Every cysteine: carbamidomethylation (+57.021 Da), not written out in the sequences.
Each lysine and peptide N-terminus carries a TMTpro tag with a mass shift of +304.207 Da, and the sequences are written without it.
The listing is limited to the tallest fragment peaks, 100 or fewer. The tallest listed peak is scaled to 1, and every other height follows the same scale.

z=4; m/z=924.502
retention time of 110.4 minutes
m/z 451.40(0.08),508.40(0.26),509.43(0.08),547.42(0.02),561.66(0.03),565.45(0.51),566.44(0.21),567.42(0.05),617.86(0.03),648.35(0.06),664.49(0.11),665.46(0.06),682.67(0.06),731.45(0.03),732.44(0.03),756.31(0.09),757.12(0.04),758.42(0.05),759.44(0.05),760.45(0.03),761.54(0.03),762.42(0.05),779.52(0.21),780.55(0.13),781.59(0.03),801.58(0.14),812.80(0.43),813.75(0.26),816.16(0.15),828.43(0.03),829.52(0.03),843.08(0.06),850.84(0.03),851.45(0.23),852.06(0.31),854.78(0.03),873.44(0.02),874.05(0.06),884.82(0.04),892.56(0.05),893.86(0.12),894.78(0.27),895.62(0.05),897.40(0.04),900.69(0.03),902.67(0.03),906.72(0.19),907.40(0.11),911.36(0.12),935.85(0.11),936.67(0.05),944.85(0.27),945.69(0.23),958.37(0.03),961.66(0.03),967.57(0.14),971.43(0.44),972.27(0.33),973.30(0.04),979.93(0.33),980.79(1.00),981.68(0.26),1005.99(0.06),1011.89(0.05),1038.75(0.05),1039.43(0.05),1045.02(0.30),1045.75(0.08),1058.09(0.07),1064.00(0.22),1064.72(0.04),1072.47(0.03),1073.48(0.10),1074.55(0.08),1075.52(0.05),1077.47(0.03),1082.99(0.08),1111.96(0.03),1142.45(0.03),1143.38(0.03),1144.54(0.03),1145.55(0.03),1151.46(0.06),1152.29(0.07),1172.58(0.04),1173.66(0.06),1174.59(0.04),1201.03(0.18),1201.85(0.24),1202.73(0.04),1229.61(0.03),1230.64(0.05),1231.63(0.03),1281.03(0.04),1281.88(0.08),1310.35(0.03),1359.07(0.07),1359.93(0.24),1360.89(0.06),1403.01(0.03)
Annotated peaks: {"y(1) +K": 451.40, "y(2) +G": 508.40, "y(3) +G": 565.45, "y(4) +V": 664.49, "y(5) +D": 779.52, "y(6) +L": 892.56, "b(8) 2+": 756.31, "b(9) 2+ +I": 812.80, "b(11) 2+ +YT": 944.85, "b(17) 2+": 1201.03, "y(5)-H2O": 761.54, "y(7)-H2O": 961.66, "b(12) 2+ or y(7)": 979.93, "y(2) iso1": 509.43, "y(3) iso1": 566.44, "y(4) iso1": 665.46, "y(5) iso1": 780.55}
Leading candidate: GPDKDIEFIYTAPSSAVCGVSLDVGGK, 99%
Formula: C146[13C]21H267N33[15N]6O51S
Theoretical neutral mass: 3693.9745 Da
Share of listed intensity explained: 27%
Bond coverage: 10 of 26
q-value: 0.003
From protein: Metalloproteinase inhibitor 2 (Timp2, P30121)
Residues: 81-107
Organism: Rattus norvegicus
Observed mass: 3693.979 Da
Order not fixed by the main ion series: G1-F8, Y10-T11, A12-V17, C18-S21

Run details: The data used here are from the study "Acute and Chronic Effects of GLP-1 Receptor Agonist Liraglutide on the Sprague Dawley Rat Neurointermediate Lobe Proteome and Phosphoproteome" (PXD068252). The biological source of the sample is Rattus norvegicus. Recorded for this sample: material: neurointermediate lobe of pituitary; strain: Sprague Dawley; fraction: 10. The proteins underwent trypsin digestion. Instrument: Orbitrap Fusion Lumos (fragmentation by CID). Fragment tolerance: 0.5 m/z.